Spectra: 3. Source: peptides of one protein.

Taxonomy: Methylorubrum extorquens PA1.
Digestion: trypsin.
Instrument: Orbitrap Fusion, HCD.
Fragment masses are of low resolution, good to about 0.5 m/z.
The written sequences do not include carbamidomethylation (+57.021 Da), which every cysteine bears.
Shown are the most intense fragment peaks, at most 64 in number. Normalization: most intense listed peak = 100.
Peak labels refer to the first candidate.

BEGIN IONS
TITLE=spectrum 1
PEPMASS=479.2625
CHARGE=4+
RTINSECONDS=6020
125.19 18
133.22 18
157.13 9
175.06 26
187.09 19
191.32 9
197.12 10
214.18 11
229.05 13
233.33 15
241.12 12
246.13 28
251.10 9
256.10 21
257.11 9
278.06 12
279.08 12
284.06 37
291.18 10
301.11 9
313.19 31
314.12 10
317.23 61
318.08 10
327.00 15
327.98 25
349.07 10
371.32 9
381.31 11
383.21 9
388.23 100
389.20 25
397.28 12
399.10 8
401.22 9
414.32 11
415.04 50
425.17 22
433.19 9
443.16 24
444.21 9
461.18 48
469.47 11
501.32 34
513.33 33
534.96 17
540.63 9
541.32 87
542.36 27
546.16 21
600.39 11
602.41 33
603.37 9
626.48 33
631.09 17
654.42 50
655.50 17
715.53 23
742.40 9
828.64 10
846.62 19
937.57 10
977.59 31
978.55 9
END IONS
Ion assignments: y1-H2O or b3(2+) (157.13); y1 (175.06); b2-NH3 (197.12); b2 (214.18); y2 (246.13); b3 (313.19); y3 (317.23); b6(2+) (327.98); y4 (388.23); y4 isotope (389.20); b8(2+) (469.47); y5 (501.32); a5 (513.33); b9(2+) (534.96); b5 (541.32); b5 isotope (542.36); b10(2+) (600.39); y6 (602.41); y6 isotope (603.37); y11(2+) (631.09); b6 (654.42); b6 isotope (655.50); y7 (715.53); y8 (846.62); b8 (937.57); y9 (977.59); y9 isotope (978.55)
Candidate: GRVPMLPWMMLTLAAAR [almost certain, 99%]

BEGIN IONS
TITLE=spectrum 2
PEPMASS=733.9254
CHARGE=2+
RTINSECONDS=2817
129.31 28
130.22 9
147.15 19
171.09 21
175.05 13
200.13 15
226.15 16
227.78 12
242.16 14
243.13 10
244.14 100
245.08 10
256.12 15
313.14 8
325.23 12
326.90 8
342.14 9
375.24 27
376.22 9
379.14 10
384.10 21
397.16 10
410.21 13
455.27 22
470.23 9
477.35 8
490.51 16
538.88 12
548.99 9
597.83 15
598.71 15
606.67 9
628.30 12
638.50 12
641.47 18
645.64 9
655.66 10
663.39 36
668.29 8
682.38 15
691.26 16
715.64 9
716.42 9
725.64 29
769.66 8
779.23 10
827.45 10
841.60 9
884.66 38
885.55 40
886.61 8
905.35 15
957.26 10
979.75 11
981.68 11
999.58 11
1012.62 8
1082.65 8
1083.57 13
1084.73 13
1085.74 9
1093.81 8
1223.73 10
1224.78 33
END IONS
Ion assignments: y1 (147.15); y2-H2O (226.15); y2 (244.14); b3 (256.12); y3 (375.24); y3 isotope (376.22); b4 (384.10); b5 (455.27); y4-H2O (470.23); y8 (884.66); y9 (1012.62); y10 (1083.57); b12 (1223.73)
Candidate: AAIQAKPDAILMPK [almost certain, 99%]

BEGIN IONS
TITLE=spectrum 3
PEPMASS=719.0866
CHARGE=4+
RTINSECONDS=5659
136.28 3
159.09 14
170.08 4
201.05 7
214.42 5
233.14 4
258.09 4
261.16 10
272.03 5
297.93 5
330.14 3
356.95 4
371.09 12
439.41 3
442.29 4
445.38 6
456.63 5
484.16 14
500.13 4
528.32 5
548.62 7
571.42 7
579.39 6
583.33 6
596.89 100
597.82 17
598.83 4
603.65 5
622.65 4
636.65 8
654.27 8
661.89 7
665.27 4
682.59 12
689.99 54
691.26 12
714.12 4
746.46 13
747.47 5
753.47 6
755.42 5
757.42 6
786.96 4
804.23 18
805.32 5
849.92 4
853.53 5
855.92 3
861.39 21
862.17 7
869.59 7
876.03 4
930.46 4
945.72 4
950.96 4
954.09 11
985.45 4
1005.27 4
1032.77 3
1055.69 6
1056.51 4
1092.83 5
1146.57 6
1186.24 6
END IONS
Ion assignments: imm W (159.09); b2 (201.05); b3 (258.09); b4 (371.09); b5 (484.16); b6 (583.33); y9(2+) (596.89); y10(2+) (654.27); y11(2+) (689.99); y12(2+) (746.46); y13(2+) (804.23); y15(2+) (954.09)
Candidate: AEGLIVLDGVWNDIADPEGCREECR [almost certain, 99%]

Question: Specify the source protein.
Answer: CoA ester lyase (BK022_19255, A0A1S1P2F1).

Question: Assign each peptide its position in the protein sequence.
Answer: AAIQAKPDAILMPK (84-97), GRVPMLPWMMLTLAAAR (170-186), AEGLIVLDGVWNDIADPEGCREECR (187-211).

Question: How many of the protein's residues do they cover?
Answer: Covered: 56 of 296 residues = 19%.